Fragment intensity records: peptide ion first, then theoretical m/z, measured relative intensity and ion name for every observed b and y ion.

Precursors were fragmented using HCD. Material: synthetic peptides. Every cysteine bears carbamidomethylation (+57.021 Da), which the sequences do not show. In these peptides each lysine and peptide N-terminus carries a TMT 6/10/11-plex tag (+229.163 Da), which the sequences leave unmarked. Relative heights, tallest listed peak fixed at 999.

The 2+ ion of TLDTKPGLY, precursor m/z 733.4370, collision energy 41
182.0812 30 (y1)
295.1652 50 (y2)
331.2179 350 (b1)
444.3019 180 (b2)
449.2395 130 (y4)
509.3209 220 (b5^2)
557.8472 30 (b6^2)
559.3289 999 (b3)
586.3580 190 (b7^2)
642.9000 50 (b8^2)
660.3766 260 (b4)
806.4974 130 (y5)
907.5450 160 (y6)
1022.5720 50 (y7)
1135.6560 40 (y8)

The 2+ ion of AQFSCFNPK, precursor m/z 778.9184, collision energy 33
301.2073 300 (b1)
376.2757 150 (y1)
429.2659 320 (b2)
473.3285 999 (y2)
576.3343 170 (b3)
587.3714 170 (y3)
663.3663 130 (b4)
734.4398 110 (y4)
823.3970 180 (b5)
894.4705 110 (y5)
970.4654 140 (b6)
981.5025 180 (y6)
1084.5083 400 (b7)
1128.5709 120 (y7)
1181.5610 30 (b8)
1256.6295 80 (y8)

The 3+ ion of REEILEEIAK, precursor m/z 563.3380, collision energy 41
258.1606 100 (b2^2)
322.6819 689 (b3^2)
376.2757 999 (y1)
379.2239 210 (b4^2)
435.7660 220 (b5^2)
447.3128 999 (y2)
500.2873 529 (b6^2)
515.3139 60 (b2)
560.3969 290 (y3)
564.8085 360 (b7^2)
621.3506 50 (b8^2)
644.3565 200 (b3)
689.4395 190 (y4)
757.4406 170 (b4)
818.4821 140 (y5)
870.5247 90 (b5)
931.5662 80 (y6)
999.5672 130 (b6)
1128.6099 200 (b7)

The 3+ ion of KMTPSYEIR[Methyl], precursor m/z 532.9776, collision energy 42
189.1346 839 (y1)
294.2177 300 (b1^2)
302.2187 999 (y2)
359.7379 260 (b2^2)
410.2618 400 (b3^2)
502.3042 539 (b5^2)
583.8358 230 (b6^2)
587.4281 100 (b1)
594.3246 70 (y4)
648.3571 370 (b7^2)
681.3566 130 (y5)
718.4686 60 (b2)
778.4094 400 (y6)
819.5163 60 (b3)
879.4570 80 (y7)
1003.6011 40 (b5)
1010.4976 110 (y8)

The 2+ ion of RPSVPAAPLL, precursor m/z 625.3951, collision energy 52
132.1019 80 (y1)
245.1860 360 (y2)
342.2387 110 (y3)
383.7423 819 (b5^2)
386.2713 999 (b1)
419.2608 400 (b6^2)
454.7794 50 (b7^2)
483.3241 40 (b2)
484.3130 60 (y5)
570.3561 200 (b3)
581.3657 40 (y6)
669.4245 310 (b4)
766.4773 120 (b5)
767.4662 80 (y8)
837.5144 290 (b6)
864.5189 50 (y9)
908.5515 70 (b7)

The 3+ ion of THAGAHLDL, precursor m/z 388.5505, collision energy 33
132.1019 170 (y1)
234.6420 380 (b2^2)
247.1288 220 (y2)
270.1606 80 (b3^2)
298.6713 340 (b4^2)
331.2179 260 (b1)
334.1899 270 (b5^2)
402.7193 569 (b6^2)
459.2614 40 (b7^2)
468.2768 360 (b2)
497.2718 40 (y4)
516.7748 130 (b8^2)
539.3139 100 (b3)
596.3354 340 (b4)
625.3304 30 (y6)
667.3725 999 (b5)
696.3675 30 (y7)
804.4314 20 (b6)

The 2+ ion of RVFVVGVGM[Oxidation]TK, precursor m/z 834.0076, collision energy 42
376.2757 999 (y1)
386.2713 380 (b1)
444.2869 20 (b6^2)
477.3234 240 (y2)
522.3318 30 (b8^2)
632.4081 60 (b3)
731.4766 90 (b4)
830.5450 50 (b5)
887.5665 60 (b6)
986.6348 40 (b7)
1043.6564 40 (b8)

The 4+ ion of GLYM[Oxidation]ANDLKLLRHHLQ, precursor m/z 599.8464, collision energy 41
147.0764 464 (y1)
260.1605 182 (y2)
287.1917 161 (b1)
397.2194 121 (y3)
400.2757 747 (b2)
402.2354 20 (y6^2)
458.7774 50 (y7^2)
501.3103 30 (y10^3)
534.2783 50 (y4)
563.3391 999 (b3)
621.7024 71 (b12^3)
637.4064 141 (y8^2)
690.3794 61 (y5)
693.9484 111 (y9^2)
704.0646 81 (y15^3)
710.3745 151 (b4)
713.0750 40 (b14^3)
740.9153 30 (b9^2)
751.4619 111 (y10^2)
781.4116 40 (b5)
803.4635 61 (y6)
808.4833 111 (y11^2)
844.0019 71 (y12^2)
916.5475 30 (y7)
1010.4814 30 (b7)

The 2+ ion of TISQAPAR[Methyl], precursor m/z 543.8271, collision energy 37
189.1346 999 (y1)
331.2179 340 (b1)
357.2245 120 (y3)
428.2616 90 (y4)
444.3019 160 (b2)
531.3340 160 (b3)
643.3522 240 (y6)
659.3926 440 (b4)
730.4297 639 (b5)
756.4363 260 (y7)
898.5195 200 (b7)

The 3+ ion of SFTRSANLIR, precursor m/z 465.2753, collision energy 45
175.1190 999 (y1)
288.2030 120 (y2)
317.2022 350 (b1)
361.2133 70 (b4^2)
401.2871 70 (y3)
404.7294 50 (b5^2)
464.2707 240 (b2)
465.7776 20 (y8^2)
497.2694 240 (b7^2)
515.3300 120 (y4)
565.3184 100 (b3)
586.3671 100 (y5)
673.3992 190 (y6)
993.5315 40 (b7)

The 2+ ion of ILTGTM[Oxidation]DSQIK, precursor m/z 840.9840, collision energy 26
343.2543 999 (b1)
376.2757 999 (y1)
456.3383 999 (b2)
557.3860 500 (b3)
704.4504 999 (y4)
977.5175 999 (b7)
1225.6295 500 (y9)
1338.7136 500 (y10)

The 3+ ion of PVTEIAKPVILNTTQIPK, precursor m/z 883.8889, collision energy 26
473.3285 999 (y2)
599.3840 599 (b7^2)
753.9866 400 (b10^2)
810.5287 400 (b11^2)
867.5501 200 (b12^2)
918.0740 200 (b13^2)
1032.6271 200 (b15^2)
1089.1691 599 (b16^2)

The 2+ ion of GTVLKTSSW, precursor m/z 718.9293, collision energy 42
205.0972 70 (y1)
287.1917 210 (b1)
292.1292 40 (y2)
388.2393 639 (b2)
479.3285 210 (b5^2)
487.3078 999 (b3)
529.8524 110 (b6^2)
573.3683 130 (b7^2)
600.3918 729 (b4)
616.8843 80 (b8^2)
837.4668 220 (y5)
950.5508 180 (y6)
957.6497 20 (b5)
1049.6193 80 (y7)
1150.6670 30 (y8)